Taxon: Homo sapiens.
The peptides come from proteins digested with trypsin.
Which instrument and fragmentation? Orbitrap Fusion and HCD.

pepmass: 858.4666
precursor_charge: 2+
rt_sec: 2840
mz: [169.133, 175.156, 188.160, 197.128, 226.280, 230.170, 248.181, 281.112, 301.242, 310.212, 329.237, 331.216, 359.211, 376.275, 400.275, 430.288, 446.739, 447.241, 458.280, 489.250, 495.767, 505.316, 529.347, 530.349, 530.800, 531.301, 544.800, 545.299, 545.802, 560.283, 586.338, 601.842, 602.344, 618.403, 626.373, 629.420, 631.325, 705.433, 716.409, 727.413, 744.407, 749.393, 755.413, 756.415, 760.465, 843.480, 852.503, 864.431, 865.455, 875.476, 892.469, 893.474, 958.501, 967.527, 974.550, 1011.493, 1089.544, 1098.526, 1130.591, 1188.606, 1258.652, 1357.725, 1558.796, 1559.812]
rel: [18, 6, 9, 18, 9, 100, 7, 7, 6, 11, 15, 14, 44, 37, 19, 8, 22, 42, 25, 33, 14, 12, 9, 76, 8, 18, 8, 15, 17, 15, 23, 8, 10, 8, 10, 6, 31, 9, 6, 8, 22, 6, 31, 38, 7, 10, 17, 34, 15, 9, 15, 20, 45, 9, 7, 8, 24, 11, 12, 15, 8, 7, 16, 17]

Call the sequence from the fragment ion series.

For the precursor at m/z 858.4666 in charge state 2+, the neutral mass is 1714.919 Da.

y fragments, read from the C-terminus, starting with one water and one proton (19.018):
y1 376.275: +357.257 = K(+229.16)
y2 505.316: +129.041 = E
y3 618.403: +113.087 = L/I
y4 705.433: +87.030 = S
y5 852.503: +147.070 = F
y6 967.527: +115.024 = D
y7 1130.591: +163.064 = Y
y8 1258.652: +128.061 = Q
y9 1357.725: +99.073 = V
Going from the last y ion to the whole peptide (MH+): 358.20 = E with the terminal +229.16

b series, reading in from the N-terminus, initial value a proton (1.007):
b1 359.211: +358.204 = E with the terminal +229.16
b2 458.280: +99.069 = V
b3 586.338: +128.058 = Q
b4 749.393: +163.055 = Y
b5 864.431: +115.038 = D
b6 1011.493: +147.062 = F
b7 1098.526: +87.033 = S
Mass difference, last b ion to MH+ minus H2O: 599.39 = an unassigned stretch

[+229.1629]-EVQYDFSLEK[+229.1629] matches; calculated mass 1714.918 Da. These steps cannot tell L from I.

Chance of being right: 99%
Fragment ions: y1 376.275, y2 505.316, y3 618.403, y4 705.433, y5 852.503, y6 967.527, y7 1130.591, y8 1258.652, y9 1357.725, b1 359.211, b2 458.280, b3 586.338, b4 749.393, b5 864.431, b6 1011.493, b7 1098.526, a1 331.216, a2 430.288, whole tag 230.170